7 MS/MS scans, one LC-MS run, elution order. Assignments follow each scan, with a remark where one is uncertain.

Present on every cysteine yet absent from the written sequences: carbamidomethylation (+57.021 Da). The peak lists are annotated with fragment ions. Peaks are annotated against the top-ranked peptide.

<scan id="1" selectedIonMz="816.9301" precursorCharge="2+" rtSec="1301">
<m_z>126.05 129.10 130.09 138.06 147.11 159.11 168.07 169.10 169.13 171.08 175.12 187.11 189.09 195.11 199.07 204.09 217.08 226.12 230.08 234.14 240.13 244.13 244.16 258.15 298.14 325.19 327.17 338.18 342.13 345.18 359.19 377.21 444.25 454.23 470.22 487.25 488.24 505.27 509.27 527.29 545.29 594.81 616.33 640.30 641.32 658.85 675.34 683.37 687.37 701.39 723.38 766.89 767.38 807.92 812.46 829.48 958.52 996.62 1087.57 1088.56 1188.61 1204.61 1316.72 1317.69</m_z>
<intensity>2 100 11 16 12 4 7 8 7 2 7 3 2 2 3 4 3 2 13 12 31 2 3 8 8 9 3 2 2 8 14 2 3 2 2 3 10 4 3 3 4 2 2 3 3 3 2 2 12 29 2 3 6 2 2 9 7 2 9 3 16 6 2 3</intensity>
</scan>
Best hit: no peptide assigned

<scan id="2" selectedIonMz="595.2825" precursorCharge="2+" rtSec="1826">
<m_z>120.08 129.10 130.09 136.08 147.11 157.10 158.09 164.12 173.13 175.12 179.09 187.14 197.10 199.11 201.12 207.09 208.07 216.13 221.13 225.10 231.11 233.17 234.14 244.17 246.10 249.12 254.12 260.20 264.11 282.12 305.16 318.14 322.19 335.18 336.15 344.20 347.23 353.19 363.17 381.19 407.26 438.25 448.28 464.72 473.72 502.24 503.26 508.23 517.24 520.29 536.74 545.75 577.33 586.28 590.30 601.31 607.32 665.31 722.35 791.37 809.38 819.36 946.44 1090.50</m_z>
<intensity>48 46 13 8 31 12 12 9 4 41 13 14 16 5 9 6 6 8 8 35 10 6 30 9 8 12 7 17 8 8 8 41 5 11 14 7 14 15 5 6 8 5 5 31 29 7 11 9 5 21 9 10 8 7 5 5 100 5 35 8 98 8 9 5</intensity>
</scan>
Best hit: not identified

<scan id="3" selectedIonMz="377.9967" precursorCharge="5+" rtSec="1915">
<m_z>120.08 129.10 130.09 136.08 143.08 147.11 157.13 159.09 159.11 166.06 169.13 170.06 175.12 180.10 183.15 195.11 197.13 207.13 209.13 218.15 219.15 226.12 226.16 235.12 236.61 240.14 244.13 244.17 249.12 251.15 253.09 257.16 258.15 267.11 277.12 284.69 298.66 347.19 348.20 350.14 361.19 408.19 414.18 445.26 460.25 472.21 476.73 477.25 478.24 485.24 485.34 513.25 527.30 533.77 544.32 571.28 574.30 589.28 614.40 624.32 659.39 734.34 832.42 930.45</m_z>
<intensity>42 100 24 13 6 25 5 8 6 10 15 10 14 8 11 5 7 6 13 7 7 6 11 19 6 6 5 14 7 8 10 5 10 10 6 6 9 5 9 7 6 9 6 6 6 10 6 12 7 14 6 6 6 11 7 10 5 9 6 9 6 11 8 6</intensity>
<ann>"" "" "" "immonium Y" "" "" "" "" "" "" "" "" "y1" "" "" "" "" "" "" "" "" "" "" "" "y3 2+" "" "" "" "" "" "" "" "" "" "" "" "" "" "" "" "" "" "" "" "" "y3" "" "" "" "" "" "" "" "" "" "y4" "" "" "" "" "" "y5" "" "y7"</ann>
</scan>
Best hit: MNEIPKDKPVYVHCR (very low)

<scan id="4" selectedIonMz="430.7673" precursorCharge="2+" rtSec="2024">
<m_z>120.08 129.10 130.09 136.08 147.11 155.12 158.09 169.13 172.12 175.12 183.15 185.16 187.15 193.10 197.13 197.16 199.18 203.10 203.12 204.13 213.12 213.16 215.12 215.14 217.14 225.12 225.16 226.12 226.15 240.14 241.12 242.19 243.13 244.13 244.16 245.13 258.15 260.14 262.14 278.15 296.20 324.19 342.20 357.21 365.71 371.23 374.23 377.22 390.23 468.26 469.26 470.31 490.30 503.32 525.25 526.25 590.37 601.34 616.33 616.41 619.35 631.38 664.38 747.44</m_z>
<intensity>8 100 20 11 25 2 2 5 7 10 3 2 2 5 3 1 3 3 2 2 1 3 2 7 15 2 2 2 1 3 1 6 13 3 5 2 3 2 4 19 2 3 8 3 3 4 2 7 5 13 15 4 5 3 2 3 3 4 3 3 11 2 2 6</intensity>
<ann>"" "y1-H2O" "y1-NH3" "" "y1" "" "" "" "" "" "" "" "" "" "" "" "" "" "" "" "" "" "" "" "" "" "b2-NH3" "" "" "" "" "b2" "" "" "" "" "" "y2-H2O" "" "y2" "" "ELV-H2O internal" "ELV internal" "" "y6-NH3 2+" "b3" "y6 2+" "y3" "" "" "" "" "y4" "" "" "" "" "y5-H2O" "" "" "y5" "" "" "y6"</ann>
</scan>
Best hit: LKELVMK (fairly high)
Error: -0.1 ppm | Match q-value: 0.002

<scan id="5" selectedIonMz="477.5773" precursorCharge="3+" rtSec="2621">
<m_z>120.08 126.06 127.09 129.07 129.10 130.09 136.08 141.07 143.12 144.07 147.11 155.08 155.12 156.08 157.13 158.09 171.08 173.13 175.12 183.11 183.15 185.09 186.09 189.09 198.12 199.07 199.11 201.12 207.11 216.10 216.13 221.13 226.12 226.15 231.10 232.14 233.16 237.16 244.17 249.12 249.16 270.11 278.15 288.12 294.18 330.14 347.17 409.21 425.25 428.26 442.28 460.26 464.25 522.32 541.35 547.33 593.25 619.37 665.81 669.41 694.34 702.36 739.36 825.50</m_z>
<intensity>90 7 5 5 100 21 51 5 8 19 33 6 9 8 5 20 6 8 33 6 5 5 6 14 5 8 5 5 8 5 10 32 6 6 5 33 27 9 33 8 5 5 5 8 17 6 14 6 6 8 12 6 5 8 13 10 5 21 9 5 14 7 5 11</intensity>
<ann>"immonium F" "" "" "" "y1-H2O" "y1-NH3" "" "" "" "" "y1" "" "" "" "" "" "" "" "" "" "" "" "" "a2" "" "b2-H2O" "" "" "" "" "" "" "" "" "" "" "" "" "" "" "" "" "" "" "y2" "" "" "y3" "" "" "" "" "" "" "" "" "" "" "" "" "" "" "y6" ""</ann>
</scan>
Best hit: DTSKLFSDKDFK (medium)

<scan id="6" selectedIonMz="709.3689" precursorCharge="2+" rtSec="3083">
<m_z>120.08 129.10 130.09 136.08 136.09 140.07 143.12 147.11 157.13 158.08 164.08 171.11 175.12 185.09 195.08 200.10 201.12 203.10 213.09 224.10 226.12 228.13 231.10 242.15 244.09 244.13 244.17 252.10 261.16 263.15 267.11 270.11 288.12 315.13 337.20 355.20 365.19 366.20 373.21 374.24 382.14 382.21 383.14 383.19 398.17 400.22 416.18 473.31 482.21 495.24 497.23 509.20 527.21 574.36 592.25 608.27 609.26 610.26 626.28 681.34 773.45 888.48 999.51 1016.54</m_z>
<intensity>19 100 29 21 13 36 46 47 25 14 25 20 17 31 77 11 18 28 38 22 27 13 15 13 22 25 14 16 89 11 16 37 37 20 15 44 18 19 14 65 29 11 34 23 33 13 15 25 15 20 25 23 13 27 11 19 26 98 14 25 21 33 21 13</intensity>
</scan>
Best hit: unassigned

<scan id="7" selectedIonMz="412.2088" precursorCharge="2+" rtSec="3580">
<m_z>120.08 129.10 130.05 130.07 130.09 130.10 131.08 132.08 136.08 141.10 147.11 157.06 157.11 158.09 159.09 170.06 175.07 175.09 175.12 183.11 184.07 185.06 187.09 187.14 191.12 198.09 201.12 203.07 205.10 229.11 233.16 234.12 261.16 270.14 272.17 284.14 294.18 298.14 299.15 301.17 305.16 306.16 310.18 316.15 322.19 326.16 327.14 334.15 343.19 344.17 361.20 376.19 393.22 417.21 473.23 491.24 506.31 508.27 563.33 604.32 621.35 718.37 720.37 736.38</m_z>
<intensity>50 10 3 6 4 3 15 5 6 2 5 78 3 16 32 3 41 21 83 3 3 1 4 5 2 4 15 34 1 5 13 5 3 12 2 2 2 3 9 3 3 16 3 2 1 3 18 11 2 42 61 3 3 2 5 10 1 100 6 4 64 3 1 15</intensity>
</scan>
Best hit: unidentified

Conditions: Sample source (organism): Treponema denticola ATCC 35405. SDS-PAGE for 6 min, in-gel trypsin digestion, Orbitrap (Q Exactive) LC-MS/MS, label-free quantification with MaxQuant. Recorded for this sample: strain: ATCC 35405. Protease: trypsin. For these measurements the instrument was Q Exactive.